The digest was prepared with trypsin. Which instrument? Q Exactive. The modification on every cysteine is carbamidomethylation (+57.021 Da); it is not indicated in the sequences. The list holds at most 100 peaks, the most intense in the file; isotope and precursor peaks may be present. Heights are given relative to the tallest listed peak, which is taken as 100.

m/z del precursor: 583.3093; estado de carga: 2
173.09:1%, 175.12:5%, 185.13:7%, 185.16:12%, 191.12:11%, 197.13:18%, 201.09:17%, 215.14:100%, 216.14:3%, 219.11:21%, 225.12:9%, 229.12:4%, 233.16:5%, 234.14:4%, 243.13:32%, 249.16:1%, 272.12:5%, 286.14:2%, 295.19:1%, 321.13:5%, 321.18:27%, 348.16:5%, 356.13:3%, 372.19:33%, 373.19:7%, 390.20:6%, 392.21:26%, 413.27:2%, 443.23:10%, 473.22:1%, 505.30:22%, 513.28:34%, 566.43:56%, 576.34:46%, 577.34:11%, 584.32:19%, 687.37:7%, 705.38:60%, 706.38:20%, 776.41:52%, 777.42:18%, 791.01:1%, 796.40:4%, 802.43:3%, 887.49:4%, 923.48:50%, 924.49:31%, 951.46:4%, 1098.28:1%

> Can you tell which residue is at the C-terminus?
K, lysine.

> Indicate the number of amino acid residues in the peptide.
Length: 11 residues.

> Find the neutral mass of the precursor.
1164.604 Da, found by subtracting 1.00728 from the m/z and multiplying the difference by 2.

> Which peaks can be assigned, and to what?
234.14: y_2 | 321.18: y_3 | 392.21: y_4 | 505.30: y_5 | 576.34: y_6 | 705.38: y_7 | 776.41: y_8 | 923.48: y_9 | 243.13: b_2 | 390.20: b_3 | 687.37: y_7-H2O | 225.12: b_2-H2O | 372.19: b_3-H2O | 443.23: b_4-H2O | 215.14: a_2 | 173.09: internal AQ[Deamidated]-CO | 185.13: internal AI | 191.12: internal FA-CO | 201.09: internal AQ[Deamidated] | 219.11: internal FA | 272.12: internal AQ[Deamidated]A | 348.16: internal FAQ[Deamidated] | 216.14: a_2 M+1 | 373.19: b_3-H2O M+1 | 577.34: y_6 M+1 | 706.38: y_7 M+1 | 777.42: y_8 M+1 | 924.49: y_9 M+1

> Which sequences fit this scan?
ELFAQ[Deamidated]AIASSK, probability 99%

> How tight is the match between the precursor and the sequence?
Using the theoretical m/z of 583.3086, one obtains an error of +1.2 ppm.